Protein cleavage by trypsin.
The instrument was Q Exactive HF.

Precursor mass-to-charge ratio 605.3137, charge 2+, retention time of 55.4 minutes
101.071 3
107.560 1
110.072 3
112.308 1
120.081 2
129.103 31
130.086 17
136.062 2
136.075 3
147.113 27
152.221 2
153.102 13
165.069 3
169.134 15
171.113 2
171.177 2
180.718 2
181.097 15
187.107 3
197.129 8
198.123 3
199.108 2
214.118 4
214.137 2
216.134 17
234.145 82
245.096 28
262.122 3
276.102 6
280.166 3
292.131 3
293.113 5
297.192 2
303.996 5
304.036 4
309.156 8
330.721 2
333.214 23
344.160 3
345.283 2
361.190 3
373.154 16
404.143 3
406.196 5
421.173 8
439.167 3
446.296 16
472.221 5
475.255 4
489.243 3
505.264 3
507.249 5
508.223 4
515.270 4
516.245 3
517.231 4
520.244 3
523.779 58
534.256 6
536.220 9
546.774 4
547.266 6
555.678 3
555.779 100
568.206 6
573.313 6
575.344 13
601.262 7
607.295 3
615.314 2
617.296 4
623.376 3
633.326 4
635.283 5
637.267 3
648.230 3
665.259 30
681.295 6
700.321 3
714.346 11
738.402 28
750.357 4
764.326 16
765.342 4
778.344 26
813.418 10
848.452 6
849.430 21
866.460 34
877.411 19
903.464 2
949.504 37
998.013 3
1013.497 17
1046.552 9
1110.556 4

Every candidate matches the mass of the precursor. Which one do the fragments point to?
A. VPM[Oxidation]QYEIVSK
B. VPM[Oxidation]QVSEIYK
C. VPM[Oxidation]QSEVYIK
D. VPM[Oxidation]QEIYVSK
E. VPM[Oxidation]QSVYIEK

VPM[Oxidation]QYEIVSK, option A. How many b and y ions match? 17 for A, 10 for B, 10 for C, 15 for D and 10 for E.

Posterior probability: 0.99
Annotation: 555.779 [y9^2] | 234.145 [y2] | 523.779 [y9-CH4SO^2] | 866.460 [y7] | 129.103 [y1-H2O] | 665.259 [internal PM[Oxidation]QYE] | 738.402 [y6] | 245.096 [internal PM[Oxidation]] | 147.113 [y1] | 778.344 [internal PM[Oxidation]QYEI] | 333.214 [y3] | 849.430 [y7-NH3] | 877.411 [b7] | 1013.497 [y8] | 216.134 [y2-H2O] | 130.086 [y1-NH3] | 373.154 [internal PM[Oxidation]Q] | 446.296 [y4] | 764.326 [b6] | 169.134 [a2] | 575.344 [y5] | 813.418 [b7-CH4SO] | 536.220 [internal PM[Oxidation]QY] | 1046.552 [y9-CH4SO] | 197.129 [b2] | 421.173 [internal QYE] | 568.206 [internal M[Oxidation]QYE] | 573.313 [p-CH4SO^2] | 276.102 [internal M[Oxidation]Q] | 534.256 [internal QYEI] | 848.452 [y7-H2O] | 547.266 [y9-NH3^2] | 293.113 [internal YE] | 406.196 [internal YEI] | 472.221 [b4] | 507.249 [y8^2] | 635.283 [b5] | 475.255 [y8-CH4SO^2] | 1110.556 [y9] | 546.774 [y9-H2O^2] | 361.190 [y6-NH3^2] | 280.166 [b3-CH4SO] | 187.107 [internal VS] | 439.167 [internal M[Oxidation]QY] | 505.264 [internal YEIV] | 292.131 [internal QY] | 136.075 [immonium Y] | 101.071 [immonium Q] | 344.160 [b3]